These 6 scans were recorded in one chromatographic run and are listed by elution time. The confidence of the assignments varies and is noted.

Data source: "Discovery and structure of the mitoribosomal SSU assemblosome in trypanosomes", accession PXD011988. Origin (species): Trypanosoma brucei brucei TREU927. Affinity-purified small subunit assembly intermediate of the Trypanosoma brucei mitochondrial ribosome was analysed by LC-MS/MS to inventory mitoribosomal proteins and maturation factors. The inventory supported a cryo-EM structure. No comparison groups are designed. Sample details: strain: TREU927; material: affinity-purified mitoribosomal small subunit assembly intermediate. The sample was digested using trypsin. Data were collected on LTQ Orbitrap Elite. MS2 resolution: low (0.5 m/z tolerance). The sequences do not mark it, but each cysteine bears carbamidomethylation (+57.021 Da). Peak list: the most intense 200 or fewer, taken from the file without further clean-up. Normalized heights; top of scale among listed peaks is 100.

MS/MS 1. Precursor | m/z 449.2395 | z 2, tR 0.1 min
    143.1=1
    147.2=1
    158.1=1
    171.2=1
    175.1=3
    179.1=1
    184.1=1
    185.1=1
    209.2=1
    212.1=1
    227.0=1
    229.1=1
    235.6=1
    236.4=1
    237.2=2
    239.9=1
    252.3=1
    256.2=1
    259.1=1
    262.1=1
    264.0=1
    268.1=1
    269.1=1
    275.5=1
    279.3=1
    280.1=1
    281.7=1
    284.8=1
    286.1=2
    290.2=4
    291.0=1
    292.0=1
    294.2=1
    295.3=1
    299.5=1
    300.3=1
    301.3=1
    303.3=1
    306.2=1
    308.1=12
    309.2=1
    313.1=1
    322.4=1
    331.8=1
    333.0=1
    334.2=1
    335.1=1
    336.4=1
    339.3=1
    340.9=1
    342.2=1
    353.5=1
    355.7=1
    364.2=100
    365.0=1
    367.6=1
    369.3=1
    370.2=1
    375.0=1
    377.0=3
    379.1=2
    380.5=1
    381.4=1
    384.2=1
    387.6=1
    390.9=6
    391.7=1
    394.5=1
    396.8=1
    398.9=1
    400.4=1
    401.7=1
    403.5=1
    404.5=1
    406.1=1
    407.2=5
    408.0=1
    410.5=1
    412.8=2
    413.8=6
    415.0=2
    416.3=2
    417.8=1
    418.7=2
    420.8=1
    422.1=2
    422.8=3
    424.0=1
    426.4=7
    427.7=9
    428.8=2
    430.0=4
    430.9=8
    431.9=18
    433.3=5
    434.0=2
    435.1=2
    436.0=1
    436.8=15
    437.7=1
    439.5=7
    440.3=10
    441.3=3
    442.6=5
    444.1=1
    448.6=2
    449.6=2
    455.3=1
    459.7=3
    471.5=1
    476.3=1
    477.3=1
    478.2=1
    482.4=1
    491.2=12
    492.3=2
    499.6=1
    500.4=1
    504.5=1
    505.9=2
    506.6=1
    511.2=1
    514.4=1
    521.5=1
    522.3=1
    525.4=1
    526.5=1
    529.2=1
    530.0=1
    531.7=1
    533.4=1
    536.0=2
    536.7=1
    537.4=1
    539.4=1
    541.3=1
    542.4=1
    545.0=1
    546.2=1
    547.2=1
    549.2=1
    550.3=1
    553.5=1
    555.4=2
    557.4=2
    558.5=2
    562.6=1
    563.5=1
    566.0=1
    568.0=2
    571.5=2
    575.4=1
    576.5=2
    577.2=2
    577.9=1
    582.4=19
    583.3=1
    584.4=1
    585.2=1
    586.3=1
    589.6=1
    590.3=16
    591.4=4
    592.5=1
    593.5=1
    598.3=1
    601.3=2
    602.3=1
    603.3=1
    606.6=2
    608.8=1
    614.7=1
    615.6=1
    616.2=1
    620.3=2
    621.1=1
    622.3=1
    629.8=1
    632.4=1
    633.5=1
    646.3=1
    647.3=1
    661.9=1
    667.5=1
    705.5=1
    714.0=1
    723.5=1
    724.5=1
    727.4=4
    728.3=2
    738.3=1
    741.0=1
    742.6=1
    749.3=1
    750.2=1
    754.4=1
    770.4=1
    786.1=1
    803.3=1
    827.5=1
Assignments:
| m/z | ion |
|---|---|
| 175.1 | y1 |
| 491.2 | y4 |
| 590.3 | y5 |
| 727.4 | y6 |
| 364.2 | y6^2 |
| 413.8 | y7^2 |
| 308.1 | b3 |
| 407.2 | b4 |
| 290.2 | b3-H2O |
| 440.3 | parent-H2O^2 |
| 408.0 | b4 M+1 |
| 492.3 | y4 M+1 |
| 591.4 | y5 M+1 |
| 728.3 | y6 M+1 |
Possible peptides:
1. AVHVNAMR, probability 95%
Precursor error: -0.7 ppm
Matched intensity: 41%
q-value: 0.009

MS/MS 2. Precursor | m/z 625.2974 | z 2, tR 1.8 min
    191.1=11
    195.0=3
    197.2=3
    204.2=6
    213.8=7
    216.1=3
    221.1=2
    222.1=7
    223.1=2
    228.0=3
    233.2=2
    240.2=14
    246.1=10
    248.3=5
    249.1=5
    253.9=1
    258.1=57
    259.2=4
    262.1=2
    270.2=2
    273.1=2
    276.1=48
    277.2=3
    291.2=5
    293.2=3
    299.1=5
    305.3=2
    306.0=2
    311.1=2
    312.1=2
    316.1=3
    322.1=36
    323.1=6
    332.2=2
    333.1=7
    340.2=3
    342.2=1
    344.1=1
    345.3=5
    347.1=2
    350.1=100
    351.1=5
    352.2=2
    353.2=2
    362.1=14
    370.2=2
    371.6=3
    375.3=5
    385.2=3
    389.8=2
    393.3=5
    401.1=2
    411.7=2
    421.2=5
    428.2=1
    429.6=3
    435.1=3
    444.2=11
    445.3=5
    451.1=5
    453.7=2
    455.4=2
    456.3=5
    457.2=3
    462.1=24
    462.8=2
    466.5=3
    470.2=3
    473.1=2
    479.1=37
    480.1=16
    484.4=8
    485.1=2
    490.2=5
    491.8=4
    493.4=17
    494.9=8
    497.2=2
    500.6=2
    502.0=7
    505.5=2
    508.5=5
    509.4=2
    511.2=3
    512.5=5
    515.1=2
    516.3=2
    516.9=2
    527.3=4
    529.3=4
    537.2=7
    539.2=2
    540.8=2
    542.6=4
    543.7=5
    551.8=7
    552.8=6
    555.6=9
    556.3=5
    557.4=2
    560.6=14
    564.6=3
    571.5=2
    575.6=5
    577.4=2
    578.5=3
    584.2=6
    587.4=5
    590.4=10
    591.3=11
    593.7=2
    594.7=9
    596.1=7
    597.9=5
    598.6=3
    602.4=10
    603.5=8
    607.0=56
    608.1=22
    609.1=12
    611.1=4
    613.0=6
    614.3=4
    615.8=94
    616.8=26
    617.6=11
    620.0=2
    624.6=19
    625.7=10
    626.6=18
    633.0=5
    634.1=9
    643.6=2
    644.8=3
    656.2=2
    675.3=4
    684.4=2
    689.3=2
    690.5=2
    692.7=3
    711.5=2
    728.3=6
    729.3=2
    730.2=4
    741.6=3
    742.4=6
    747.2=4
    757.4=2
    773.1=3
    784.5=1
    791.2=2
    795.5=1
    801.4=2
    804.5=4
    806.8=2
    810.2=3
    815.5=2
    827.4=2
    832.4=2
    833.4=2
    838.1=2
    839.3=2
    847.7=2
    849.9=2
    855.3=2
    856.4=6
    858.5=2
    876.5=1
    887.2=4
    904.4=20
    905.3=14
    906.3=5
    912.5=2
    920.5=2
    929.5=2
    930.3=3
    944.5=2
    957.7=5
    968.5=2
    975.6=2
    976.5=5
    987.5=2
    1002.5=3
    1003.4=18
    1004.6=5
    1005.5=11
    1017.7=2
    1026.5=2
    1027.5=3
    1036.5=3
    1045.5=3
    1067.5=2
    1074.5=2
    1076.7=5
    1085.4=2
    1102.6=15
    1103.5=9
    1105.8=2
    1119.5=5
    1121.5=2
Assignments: -
Possible peptides: no reliable match

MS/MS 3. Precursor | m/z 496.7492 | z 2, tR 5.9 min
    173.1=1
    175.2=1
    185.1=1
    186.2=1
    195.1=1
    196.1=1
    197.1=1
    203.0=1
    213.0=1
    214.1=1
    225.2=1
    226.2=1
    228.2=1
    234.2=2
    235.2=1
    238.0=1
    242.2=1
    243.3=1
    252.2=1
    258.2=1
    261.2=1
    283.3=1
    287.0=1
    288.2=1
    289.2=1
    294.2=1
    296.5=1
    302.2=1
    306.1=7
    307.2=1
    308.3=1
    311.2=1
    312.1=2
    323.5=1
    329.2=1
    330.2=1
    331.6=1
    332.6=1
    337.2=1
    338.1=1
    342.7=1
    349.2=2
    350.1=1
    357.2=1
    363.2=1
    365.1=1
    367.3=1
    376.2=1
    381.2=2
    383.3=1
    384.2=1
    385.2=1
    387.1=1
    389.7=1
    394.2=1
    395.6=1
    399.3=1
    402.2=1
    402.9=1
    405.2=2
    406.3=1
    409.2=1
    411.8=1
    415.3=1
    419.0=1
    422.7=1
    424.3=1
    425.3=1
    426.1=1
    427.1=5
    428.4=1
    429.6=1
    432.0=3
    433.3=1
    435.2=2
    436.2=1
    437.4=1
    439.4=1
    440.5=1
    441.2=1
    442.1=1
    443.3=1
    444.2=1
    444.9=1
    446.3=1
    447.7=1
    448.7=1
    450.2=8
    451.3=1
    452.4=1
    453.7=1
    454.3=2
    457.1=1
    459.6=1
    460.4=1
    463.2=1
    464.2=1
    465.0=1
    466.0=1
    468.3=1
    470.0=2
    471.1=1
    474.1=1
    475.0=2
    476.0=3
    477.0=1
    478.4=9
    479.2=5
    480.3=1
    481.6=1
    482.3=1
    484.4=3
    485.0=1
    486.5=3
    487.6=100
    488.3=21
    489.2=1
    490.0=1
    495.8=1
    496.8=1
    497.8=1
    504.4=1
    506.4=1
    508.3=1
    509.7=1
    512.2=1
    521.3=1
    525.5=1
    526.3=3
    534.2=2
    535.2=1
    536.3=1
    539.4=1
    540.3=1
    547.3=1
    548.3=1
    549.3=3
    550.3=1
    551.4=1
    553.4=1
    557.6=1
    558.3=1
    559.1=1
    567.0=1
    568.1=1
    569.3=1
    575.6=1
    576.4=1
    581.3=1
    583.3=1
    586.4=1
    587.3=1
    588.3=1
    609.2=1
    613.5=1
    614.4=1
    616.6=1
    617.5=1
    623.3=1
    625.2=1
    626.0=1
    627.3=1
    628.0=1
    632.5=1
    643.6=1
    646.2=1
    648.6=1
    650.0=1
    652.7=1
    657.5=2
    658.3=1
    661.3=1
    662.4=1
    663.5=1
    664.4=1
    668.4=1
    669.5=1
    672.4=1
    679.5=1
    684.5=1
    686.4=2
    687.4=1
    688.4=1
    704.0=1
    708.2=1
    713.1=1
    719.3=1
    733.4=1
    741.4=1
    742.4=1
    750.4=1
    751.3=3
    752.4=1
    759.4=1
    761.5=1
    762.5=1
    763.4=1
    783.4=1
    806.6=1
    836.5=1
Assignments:
| m/z | ion |
|---|---|
| 234.2 | y2 |
| 450.2 | y4 |
| 549.3 | y5 |
| 751.3 | y7 |
| 427.1 | b4-NH3 |
| 526.3 | b5-NH3 |
| 487.6 | parent-H2O^2 |
| 451.3 | y4 M+1 |
| 550.3 | y5 M+1 |
| 752.4 | y7 M+1 |
Possible peptides:
1. QLSDVTDSK, probability 95%
Precursor error: +1.7 ppm
Matched intensity: 44%
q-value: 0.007

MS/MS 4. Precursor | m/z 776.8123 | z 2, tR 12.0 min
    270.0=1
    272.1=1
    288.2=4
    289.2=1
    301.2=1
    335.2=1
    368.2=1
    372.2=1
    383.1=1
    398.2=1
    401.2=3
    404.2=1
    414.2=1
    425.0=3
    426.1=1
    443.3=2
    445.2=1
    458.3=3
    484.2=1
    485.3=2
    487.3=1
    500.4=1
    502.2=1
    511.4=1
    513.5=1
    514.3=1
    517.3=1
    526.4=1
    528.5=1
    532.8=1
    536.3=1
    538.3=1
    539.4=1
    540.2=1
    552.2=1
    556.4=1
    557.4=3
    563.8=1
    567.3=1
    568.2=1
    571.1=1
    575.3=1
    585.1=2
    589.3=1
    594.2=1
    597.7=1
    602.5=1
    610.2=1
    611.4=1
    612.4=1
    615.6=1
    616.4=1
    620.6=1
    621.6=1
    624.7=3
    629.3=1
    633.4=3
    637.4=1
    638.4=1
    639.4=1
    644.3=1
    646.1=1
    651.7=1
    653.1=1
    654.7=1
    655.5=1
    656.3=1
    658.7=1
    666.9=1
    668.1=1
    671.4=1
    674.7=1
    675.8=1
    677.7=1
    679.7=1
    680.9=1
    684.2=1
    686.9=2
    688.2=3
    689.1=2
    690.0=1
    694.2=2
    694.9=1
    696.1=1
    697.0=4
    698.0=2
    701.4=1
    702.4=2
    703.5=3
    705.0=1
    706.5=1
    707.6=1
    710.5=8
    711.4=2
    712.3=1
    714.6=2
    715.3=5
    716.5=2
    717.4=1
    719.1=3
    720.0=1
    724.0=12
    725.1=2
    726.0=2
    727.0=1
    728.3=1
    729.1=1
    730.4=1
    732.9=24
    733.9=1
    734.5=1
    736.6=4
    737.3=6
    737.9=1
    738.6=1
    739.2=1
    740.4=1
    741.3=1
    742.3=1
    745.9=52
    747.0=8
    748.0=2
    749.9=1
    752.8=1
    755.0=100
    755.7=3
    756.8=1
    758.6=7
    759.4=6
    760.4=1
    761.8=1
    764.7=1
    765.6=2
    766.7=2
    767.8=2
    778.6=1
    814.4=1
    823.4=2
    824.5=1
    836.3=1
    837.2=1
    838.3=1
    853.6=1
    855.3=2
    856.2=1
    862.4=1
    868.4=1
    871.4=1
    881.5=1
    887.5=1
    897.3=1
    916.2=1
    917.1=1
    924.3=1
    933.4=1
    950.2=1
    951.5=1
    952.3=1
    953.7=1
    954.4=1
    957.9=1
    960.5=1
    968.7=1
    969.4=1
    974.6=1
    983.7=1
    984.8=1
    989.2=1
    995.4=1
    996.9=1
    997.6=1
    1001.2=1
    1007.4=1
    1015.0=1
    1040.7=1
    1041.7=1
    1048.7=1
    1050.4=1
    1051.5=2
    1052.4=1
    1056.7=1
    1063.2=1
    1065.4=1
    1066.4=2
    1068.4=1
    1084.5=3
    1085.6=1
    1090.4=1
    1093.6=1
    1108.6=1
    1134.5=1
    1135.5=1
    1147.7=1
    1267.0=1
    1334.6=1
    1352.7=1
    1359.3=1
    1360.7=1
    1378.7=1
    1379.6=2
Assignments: -
Possible peptides: none found

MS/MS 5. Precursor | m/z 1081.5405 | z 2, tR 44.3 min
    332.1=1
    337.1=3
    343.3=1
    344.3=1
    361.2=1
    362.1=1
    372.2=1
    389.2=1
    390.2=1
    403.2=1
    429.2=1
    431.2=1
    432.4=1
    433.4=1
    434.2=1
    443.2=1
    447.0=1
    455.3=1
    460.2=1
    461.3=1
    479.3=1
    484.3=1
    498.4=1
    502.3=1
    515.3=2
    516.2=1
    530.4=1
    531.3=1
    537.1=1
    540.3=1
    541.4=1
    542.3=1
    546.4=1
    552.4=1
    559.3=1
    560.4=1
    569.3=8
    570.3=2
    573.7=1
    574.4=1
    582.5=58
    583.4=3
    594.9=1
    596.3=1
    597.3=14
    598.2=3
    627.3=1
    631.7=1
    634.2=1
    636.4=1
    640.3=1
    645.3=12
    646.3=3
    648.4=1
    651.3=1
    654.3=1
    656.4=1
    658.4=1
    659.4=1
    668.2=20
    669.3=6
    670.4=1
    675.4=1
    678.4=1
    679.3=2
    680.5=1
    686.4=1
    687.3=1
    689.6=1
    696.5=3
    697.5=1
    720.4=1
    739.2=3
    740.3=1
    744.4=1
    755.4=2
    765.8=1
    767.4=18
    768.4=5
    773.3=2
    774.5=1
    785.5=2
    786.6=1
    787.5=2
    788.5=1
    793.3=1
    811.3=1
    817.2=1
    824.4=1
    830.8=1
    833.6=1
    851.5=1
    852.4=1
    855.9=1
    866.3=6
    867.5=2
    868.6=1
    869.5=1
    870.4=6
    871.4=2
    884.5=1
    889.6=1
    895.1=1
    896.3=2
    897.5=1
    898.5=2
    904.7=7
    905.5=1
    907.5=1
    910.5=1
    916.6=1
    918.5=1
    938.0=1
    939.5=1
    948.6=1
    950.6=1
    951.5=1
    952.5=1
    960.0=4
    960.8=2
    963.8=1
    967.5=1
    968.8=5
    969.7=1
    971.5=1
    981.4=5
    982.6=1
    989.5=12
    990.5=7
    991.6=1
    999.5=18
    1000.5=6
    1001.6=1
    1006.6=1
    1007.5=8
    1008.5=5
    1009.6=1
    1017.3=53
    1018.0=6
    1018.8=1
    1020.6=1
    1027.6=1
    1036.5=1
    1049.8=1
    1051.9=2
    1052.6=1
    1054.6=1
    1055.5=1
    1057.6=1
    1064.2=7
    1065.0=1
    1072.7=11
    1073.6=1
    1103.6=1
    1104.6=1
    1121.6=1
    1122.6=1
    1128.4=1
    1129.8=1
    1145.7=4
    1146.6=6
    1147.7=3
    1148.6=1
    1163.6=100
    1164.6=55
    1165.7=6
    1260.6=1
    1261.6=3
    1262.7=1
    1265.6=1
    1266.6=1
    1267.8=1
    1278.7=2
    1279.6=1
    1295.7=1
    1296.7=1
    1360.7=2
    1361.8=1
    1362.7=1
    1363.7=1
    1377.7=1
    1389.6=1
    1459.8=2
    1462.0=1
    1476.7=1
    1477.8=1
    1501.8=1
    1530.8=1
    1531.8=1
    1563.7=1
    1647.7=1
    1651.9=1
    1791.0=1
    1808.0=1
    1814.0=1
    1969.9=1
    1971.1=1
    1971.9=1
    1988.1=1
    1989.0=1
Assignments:
| m/z | ion |
|---|---|
| 1163.6 | y9 |
| 582.5 | y9^2 |
| 739.2 | y12^2 |
| 904.7 | y15^2 |
| 968.8 | y16^2 |
| 1017.3 | y17^2 |
| 785.5 | b7 |
| 999.5 | b9 |
| 1145.7 | y9-H2O |
| 1146.6 | y9-NH3 |
| 1261.6 | y10-NH3 |
| 337.1 | b3-H2O |
| 597.3 | b5-H2O |
| 668.2 | b6-H2O |
| 767.4 | b7-H2O |
| 866.3 | b8-H2O |
| 981.4 | b9-H2O |
| 1072.7 | parent-H2O^2 |
| 786.6 | b7 M+1 |
| 1000.5 | b9 M+1 |
| 1147.7 | y9-NH3 M+1 |
| 1164.6 | y9 M+1 |
| 1262.7 | y10-NH3 M+1 |
Possible peptides:
1. EPQPYAVVDPVYCEALRR, probability 90%
Precursor error: +1.8 ppm
Matched intensity: 64%
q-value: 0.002

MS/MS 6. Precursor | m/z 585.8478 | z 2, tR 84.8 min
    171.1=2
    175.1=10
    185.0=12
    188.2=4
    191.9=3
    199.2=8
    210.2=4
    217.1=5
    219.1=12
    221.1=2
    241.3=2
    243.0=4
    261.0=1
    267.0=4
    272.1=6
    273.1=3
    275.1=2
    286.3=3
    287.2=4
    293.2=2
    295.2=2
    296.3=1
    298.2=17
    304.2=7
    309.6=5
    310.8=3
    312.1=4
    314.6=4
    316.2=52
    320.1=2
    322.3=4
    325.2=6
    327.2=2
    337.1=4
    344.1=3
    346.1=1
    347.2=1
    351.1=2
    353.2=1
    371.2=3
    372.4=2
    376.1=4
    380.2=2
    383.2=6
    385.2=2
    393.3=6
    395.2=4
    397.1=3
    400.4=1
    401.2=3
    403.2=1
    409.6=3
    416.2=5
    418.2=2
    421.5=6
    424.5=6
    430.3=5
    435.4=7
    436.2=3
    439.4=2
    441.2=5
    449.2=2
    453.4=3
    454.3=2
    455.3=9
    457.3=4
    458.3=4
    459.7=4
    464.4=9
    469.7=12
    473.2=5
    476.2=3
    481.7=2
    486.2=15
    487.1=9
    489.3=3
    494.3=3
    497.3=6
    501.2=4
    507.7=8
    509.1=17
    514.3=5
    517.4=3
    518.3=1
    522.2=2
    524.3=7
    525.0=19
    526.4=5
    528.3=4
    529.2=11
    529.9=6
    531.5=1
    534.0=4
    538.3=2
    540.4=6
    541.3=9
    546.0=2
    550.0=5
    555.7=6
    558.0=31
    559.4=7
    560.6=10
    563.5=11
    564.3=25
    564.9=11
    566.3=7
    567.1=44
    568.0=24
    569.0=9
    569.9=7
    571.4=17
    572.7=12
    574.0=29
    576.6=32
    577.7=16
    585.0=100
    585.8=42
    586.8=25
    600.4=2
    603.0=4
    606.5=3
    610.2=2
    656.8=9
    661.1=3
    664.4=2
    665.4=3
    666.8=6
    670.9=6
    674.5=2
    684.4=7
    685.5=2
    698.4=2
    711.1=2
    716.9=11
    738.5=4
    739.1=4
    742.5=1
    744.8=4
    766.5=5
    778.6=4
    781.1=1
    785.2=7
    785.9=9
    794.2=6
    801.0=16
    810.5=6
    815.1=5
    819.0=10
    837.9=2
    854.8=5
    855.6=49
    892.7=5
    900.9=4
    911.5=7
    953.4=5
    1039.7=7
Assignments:
| m/z | ion |
|---|---|
| 219.1 | y2 |
| 316.2 | y3 |
| 486.2 | y5 |
| 322.3 | b3 |
| 435.4 | b4 |
| 742.5 | b7 |
| 855.6 | b8 |
| 1039.7 | b10 |
| 304.2 | b3-H2O |
| 418.2 | b4-NH3 |
| 576.6 | parent-H2O^2 |
Possible peptides:
1. [-17.0265]-QIPILHGLPSL, probability 50%
2. other, probability 50%